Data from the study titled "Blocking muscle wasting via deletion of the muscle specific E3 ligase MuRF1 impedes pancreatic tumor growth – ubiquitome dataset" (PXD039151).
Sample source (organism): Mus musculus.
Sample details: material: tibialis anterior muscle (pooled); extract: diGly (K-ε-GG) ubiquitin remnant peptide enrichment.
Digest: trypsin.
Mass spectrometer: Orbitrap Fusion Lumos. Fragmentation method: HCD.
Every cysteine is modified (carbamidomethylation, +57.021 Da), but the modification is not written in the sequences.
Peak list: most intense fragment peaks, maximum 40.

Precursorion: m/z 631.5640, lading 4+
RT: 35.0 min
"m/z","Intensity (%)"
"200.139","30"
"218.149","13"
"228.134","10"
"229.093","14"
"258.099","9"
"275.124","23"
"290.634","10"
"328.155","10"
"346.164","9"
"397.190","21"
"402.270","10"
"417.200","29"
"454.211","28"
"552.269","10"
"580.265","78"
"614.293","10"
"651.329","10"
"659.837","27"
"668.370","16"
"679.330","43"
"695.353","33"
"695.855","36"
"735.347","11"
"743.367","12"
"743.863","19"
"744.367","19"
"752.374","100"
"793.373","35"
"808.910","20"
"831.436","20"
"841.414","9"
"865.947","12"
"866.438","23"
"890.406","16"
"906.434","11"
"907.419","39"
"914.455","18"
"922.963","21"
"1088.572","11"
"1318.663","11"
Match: HHAAYVNNLNATEEKYHEALAK (0.99)
Formula: C111H167N33O35; Calculated monoisotopic mass: 2522.2302 Da; Share of listed intensity explained: 90%; Cleavages seen: 15 of 21; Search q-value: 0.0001; Protein match: Superoxide dismutase [Mn], mitochondrial (Sod2, P09671); Residues: 54-75; Organism: Mus musculus; Residues whose order the peaks leave open: T12-E13, E14-K15, H17-E18, A19-L20, A21-K22
Marked peaks:
y13++: 752.374
b5: 580.265
b6: 679.330
b8: 907.419
y12++ 13C: 695.855
b7: 793.373
y12++: 695.353
y2-H2O: 200.139
b4: 417.200
b8++: 454.211
y11++: 659.837
b2: 275.124
y16++: 922.963
b7++: 397.190
y14++: 808.910
y7: 831.436
y13-NH3++ 13C: 744.367
y13-NH3++: 743.863
y16-NH3++: 914.455
y6: 668.370
NN internal: 229.093
y2: 218.149
y15++: 865.947
y13-H2O++: 743.367
y9: 1088.572
y11: 1318.663
NL internal: 228.134
a5: 552.269
b3-H2O: 328.155
y11-NH3++: 651.329
y4: 402.270
b5++: 290.634
b3: 346.164